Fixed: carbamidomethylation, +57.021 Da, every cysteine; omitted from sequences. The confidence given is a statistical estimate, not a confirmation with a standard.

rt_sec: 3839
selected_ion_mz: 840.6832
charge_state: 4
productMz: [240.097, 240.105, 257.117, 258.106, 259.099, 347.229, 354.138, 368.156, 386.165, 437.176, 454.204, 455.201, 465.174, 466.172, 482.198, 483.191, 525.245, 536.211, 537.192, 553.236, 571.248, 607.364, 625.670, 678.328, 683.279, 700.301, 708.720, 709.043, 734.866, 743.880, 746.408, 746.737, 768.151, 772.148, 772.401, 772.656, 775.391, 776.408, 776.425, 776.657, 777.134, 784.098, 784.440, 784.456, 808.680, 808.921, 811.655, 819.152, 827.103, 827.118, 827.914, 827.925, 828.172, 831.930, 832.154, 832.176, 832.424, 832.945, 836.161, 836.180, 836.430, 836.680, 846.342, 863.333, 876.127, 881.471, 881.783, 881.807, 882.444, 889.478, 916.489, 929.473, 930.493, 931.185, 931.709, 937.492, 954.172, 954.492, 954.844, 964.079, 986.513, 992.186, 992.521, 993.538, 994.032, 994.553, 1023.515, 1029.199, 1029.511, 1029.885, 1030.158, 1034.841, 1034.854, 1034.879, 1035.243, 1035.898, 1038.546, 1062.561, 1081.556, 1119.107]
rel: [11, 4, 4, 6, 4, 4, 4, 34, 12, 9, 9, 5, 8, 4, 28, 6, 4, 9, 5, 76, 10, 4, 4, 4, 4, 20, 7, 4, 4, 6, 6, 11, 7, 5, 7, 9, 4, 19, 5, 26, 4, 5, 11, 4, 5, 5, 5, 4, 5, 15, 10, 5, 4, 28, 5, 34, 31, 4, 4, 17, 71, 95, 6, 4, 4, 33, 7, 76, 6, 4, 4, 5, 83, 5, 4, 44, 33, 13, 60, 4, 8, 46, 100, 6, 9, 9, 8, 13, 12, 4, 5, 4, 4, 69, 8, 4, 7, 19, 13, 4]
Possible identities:
#1 EQQNAFYEILHLPNLTEEQRNGFIQSLK [very strong]
PTMs: none
Molecular formula: C150H231N41O47
Mass error: +2.7 ppm
Intensity explained: 67%
Bonds covered: 13 of 27
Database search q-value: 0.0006
Source protein: Immunoglobulin G-binding protein A (spa, P38507)
Species: Staphylococcus aureus
Residues the ladder does not order: E1-Q2, P13-L15, T16-Q25, S26-K28
Peak identities: b2-H2O (240.097); b2 (258.106); y3 (347.229); b3-H2O (368.156); b3 (386.165); b4-H2O (482.198); b4-NH3 (483.191); b5-H2O (553.236); b5 (571.248); b11-H2O²⁺ (678.328); b6-H2O (700.301); y18³⁺ (708.720); b12-H2O²⁺ (734.866); b12²⁺ (743.880); y19³⁺ (746.408); y19³⁺ iso1 (746.737); y13²⁺ (775.391); y26⁴⁺ (776.408); y26⁴⁺ iso1 (776.657); y20³⁺ (784.098); y20³⁺ iso1 (784.440); y21³⁺ (827.118); p-H2O⁴⁺ (836.180); p-NH3⁴⁺ (836.430); p-NH3⁴⁺ iso1 (836.680); y22³⁺ (881.471); y22³⁺ iso1 (881.807); y8-NH3 (889.478); y23³⁺ (930.493); y16²⁺ (937.492); y24³⁺ (954.172); y25³⁺ (992.186); y25³⁺ iso1 (992.521); y17²⁺ (994.032); y26³⁺ (1034.879); y18²⁺ (1062.561); y19²⁺ (1119.107)

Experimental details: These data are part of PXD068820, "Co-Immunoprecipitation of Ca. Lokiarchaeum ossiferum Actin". The analysed material came from Candidatus Lokiarchaeum ossiferum. Conditions of this sample: material: formaldehyde-crosslinked cell lysate; treatment: anti-Lokiactin antibody pull-down; extract: immunoprecipitation, on-bead digest. The sample was digested using trypsin. Instrument = timsTOF HT.